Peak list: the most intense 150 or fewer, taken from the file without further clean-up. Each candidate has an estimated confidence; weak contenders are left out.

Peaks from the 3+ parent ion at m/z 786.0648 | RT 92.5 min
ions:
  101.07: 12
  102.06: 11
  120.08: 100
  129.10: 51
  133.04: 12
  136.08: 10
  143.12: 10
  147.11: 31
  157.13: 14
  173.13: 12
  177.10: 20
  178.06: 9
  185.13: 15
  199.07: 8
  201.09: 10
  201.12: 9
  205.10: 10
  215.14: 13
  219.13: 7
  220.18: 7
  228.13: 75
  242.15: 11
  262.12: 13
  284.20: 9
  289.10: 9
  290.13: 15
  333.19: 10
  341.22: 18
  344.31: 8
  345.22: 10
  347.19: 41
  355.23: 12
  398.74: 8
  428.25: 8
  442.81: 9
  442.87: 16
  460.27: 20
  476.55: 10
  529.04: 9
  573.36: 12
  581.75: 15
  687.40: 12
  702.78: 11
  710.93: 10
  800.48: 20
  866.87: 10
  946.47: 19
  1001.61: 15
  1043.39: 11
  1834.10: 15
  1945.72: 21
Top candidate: GFGVC(+57.02)QSC(+57.02)FAIESLLNILAEK [fairly confident]
Elemental formula: C104H166N26O32S2
Calculated monoisotopic mass: 2355.1603 Da
Share of listed intensity explained: 47%
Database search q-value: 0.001
Protein match: Selenium-dependent molybdenum hydroxylase 1 (xdh, A0A0B7GUE1)
Residues: 507-527
Measured neutral mass: 2355.173 Da
Marked peaks: [(101.07, "imm. Q"), (102.06, "imm. E"), (120.08, "imm. F"), (129.10, "y1-H2O"), (133.04, "imm. C(cam)"), (147.11, "y1"), (177.10, "a2"), (205.10, "b2"), (262.12, "b3"), (341.22, "int. LLN"), (347.19, "y3"), (428.25, "int. SLLN"), (460.27, "y4"), (573.36, "y5"), (687.40, "y6"), (800.48, "y7"), (1043.39, "b9")]

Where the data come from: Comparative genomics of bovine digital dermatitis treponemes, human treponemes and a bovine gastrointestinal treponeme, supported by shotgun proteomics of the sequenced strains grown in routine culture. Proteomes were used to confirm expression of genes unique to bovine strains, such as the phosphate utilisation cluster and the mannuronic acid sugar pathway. Recorded for this sample: material: cell pellet. Proteins were digested with trypsin. MS/MS acquired on Q Exactive.